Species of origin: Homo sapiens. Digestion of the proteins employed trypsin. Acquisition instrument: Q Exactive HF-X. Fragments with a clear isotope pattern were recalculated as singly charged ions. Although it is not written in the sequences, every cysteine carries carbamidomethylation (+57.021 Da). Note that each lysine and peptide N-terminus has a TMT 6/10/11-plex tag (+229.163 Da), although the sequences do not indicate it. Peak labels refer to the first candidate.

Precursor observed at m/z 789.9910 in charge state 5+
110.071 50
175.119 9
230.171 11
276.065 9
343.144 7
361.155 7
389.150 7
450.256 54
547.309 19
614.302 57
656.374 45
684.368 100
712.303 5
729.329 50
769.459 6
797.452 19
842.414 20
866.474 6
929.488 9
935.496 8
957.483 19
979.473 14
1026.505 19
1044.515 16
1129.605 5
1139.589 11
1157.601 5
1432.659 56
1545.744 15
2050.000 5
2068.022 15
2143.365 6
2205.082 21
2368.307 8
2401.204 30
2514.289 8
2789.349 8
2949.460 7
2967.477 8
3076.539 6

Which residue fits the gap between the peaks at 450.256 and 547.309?
Here the gap is 97.053, a match for proline (P) with its residue mass of 97.053.

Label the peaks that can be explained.
* 175.119 = y1
* 614.302 = y6
* 729.329 = y7
* 842.414 = y8
* 979.473 = y9
* 2068.022 = y16
* 2205.082 = y17
* 2401.204 = y19
* 2514.289 = y20
* 2789.349 = y22
* 450.256 = b2
* 547.309 = b3
* 684.368 = b4
* 797.452 = b5
* 957.483 = b6
* 1044.515 = b7
* 1157.601 = b8
* 1432.659 = b10
* 1545.744 = b11
* 2967.477 = b21
* 712.303 = y7-NH3
* 2050.000 = y16-H2O
* 1026.505 = b7-H2O
* 1139.589 = b8-H2O
* 2949.460 = b21-H2O
* 656.374 = a4
* 769.459 = a5
* 929.488 = a6
* 1129.605 = a8
* 276.065 = int(CD)
* 343.144 = int(LCS-H2O)
* 361.155 = int(LCS)
* 389.150 = int(ICD)
* 110.071 = immonium H
* 230.171 = intact tag

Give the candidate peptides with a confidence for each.
1) GYPHLCSICDLPVHSNKEWSQHIN(+0.98)GASHSR | 0.99

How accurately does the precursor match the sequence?
The calculated value is m/z 789.9914, and the resulting error is -0.5 ppm.

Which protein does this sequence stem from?
Matrin-3 (MATR3, P43243), residues 288 to 317.